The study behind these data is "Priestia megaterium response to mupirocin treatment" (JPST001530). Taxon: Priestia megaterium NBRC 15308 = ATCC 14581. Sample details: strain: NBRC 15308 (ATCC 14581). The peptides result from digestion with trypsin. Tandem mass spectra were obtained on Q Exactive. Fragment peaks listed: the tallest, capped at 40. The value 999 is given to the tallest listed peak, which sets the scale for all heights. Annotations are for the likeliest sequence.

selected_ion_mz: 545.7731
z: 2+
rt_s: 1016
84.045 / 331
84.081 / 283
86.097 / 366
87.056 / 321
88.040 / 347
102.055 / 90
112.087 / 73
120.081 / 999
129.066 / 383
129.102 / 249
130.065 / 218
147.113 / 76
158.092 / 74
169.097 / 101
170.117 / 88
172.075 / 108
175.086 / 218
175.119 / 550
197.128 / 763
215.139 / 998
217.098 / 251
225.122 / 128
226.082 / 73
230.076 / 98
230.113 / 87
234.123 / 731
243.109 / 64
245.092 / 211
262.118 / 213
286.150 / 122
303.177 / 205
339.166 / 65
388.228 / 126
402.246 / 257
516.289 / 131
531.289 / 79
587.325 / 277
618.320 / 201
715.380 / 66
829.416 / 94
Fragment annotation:
175.119 → y1+
388.228 → y3+
516.289 → y4+
587.325 → y5+
715.380 → y6+
262.118 → b2+
158.092 → y1-NH3+
245.092 → b2-NH3+
87.056 → a1+
234.123 → a2+
84.045 → immonium Q-NH3
112.087 → immonium R-NH3
120.081 → immonium F
Call: NFNQAQNVR
Probability: 99%
Chemical formula: C45H71N17O15; Precursor error: +0.1 ppm; Matched intensity: 41%; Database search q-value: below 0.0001; Source protein: Transcription termination/antitermination protein NusA (nusA, A0A0B6AQV5); Residues: 38-46; Organism: Priestia megaterium; Residues the ladder does not order: N1-F2, N7-V8